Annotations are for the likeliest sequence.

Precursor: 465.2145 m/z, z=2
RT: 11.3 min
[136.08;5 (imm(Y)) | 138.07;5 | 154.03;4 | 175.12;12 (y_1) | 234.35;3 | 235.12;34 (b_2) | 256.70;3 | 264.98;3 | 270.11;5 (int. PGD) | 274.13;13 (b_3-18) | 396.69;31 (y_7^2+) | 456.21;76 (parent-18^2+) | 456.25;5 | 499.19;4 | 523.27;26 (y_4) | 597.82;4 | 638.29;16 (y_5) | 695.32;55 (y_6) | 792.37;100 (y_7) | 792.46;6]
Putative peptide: HPGDYQGR, 99%
Calculated mass: 928.4151 Da
Error: -0.7 ppm
Taxon: Trichoplusia ni
Observed mass: 928.414 Da

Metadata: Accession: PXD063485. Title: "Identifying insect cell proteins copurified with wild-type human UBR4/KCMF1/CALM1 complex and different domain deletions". This one is from Trichoplusia ni. Enzyme used for proteolysis: trypsin. Precursors were fragmented using HCD; instrument: Orbitrap Exploris 480.